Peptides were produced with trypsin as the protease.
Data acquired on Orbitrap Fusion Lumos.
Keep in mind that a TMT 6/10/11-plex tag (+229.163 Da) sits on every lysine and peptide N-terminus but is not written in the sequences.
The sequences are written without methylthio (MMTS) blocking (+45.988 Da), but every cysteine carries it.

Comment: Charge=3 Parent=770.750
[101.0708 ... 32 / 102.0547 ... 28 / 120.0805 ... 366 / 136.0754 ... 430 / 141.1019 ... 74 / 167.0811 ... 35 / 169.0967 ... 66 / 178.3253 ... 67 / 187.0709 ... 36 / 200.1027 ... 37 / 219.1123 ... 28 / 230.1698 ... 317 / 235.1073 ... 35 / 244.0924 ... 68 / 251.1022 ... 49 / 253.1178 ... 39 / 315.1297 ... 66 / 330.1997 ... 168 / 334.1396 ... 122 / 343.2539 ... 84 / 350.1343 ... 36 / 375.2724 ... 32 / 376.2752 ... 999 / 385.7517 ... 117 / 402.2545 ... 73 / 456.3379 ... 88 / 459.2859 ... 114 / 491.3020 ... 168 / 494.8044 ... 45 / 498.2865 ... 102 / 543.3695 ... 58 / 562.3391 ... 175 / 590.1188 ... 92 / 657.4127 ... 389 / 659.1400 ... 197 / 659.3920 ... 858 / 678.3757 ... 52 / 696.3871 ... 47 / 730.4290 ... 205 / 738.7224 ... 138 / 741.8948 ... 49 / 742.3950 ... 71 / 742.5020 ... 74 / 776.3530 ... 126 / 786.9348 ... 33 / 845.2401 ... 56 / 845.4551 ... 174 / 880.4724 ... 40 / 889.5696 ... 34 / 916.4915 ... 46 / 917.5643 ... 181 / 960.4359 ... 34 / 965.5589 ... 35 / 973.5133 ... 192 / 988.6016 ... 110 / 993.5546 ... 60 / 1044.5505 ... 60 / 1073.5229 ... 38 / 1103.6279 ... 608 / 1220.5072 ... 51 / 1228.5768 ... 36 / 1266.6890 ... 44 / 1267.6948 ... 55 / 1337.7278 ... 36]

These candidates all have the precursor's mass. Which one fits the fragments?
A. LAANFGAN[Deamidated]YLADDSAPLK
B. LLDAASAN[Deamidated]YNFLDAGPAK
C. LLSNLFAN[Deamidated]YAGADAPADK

The answer is LLSNLFAN[Deamidated]YAGADAPADK, option C.

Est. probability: 99%
Peak annotations:
- 376.28: y1
- 659.39: y4
- 1103.63: b8
- 136.08: Imm-Y
- 657.41: b4
- 120.08: Imm-F
- 230.17: tag ion
- 730.43: y5
- 973.51: y8
- 917.56: b6
- 562.34: y3
- 845.46: y6
- 330.20: y4^2+
- 491.30: y2
- 334.14: internal FAN[Deamidated]
- 988.60: b7
- 456.34: b2
- 343.25: b1
- 141.10: internal AP-28
- 244.09: internal GAD
- 315.13: internal AGAD
- 169.10: internal AP
- 1044.55: y9
- 543.37: b3
- 1267.69: b9 13C
- 916.49: y7
- 1266.69: b9
- 200.10: internal AGA
- 1337.73: b10
- 350.13: internal AN[Deamidated]Y
- 187.07: internal AN[Deamidated]
- 235.11: internal YA
- 889.57: a6
- 219.11: internal FA